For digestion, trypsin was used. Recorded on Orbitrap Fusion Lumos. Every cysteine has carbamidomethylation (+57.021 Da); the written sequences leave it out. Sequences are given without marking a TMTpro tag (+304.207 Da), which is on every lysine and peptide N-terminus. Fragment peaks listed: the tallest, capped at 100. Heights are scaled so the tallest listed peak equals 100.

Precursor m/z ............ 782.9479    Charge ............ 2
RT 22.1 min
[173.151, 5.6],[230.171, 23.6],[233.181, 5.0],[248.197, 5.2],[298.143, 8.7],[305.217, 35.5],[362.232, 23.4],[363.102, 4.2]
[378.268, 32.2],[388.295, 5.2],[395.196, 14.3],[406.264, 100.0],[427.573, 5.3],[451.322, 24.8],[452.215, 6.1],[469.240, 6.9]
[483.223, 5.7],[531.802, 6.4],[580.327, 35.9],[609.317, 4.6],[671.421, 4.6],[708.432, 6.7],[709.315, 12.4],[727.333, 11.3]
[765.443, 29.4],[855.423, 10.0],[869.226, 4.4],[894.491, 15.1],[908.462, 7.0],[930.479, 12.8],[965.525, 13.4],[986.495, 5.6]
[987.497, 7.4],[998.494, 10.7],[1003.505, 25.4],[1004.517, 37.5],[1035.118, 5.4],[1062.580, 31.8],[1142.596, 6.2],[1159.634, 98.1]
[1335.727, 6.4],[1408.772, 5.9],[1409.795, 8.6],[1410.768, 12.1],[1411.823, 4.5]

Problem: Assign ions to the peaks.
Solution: 451.322 [y1], 708.432 [y3], 765.443 [y4], 894.491 [y5], 965.525 [y6], 1062.580 [y7], 531.802 [y7^2], 1159.634 [y8], 580.327 [y8^2], 406.264 [b1], 1142.596 [y8-NH3], 378.268 [a1], 298.143 [PAE internal], 395.196 [PPAE internal], 452.215 [PPAEG internal], 483.223 [PAEGQ internal], 305.217 [tag ion]

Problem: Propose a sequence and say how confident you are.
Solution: TPPAEGQEK, confident

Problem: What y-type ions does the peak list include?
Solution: y1, y3, y4, y5, y6, y7 and y8.

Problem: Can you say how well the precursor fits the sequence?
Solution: The theoretical m/z is 782.9450, which gives an error of +3.8 ppm.

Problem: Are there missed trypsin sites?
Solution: It has none.

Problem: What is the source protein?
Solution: Translin-associated protein X (Tsnax, Q9QZE7), residues 165 to 173.